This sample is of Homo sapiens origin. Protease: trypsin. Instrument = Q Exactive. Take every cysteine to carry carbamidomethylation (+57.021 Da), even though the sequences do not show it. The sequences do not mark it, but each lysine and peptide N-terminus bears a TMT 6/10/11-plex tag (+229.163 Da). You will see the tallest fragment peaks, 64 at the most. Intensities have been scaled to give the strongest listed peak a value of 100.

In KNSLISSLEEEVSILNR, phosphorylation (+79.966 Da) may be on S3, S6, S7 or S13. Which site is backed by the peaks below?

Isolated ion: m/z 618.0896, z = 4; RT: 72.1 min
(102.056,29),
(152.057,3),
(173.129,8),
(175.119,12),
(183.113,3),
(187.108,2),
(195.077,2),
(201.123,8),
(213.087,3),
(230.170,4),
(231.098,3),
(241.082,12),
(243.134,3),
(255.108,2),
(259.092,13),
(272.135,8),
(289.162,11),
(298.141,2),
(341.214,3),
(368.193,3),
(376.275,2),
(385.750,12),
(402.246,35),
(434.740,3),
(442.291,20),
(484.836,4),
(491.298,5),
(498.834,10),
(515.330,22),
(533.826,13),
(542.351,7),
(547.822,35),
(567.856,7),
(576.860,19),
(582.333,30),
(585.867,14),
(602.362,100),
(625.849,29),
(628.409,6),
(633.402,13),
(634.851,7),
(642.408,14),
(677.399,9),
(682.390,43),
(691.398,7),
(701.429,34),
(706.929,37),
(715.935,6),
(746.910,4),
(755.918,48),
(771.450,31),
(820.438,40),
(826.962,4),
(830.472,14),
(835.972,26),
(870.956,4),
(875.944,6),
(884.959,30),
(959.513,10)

The signal assigned to b3++ at 434.740 and b5++ at 547.822 is compatible with S3 and not with S6. Checked against b3++ at 434.740 and b5++ at 547.822: S3 fits, no fit for S7. The site that agrees with y5 at 602.362, b9++ at 755.918 and b10++ at 820.438 is S3 and not S13. Site = S3; peptide = KNS[+79.9663]LISSLEEEVSILNR.

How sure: very strong
Annotated peaks: 102.056 E immonium, 173.129 internal-IS-CO, 175.119 y1, 183.113 internal-IS-H2O, 187.108 internal-VS, 201.123 internal-IS, 230.170 tag ion, 231.098 internal-EE-CO, 241.082 internal-EE-H2O, 243.134 internal-LE, 259.092 internal-EE, 272.135 y2-NH3, 289.162 y2, 385.750 b3-H3PO4++, 402.246 y3, 434.740 b3++, 442.291 b4-H3PO4++, 498.834 b5-H3PO4++, 515.330 y4, 542.351 b6-H3PO4++, 547.822 b5++, 582.333 b6-H2O++, 585.867 b7-H3PO4++, 602.362 y5, 625.849 b7-H2O++, 634.851 b7++, 642.408 b8-H3PO4++, 682.390 b8-H2O++, 691.398 b8++, 701.429 y6, 706.929 b9-H3PO4++, 746.910 b9-H2O++, 755.918 b9++, 771.450 b10-H3PO4++, 820.438 b10++, 830.472 y7, 835.972 b11-H3PO4++, 884.959 b11++, 959.513 y8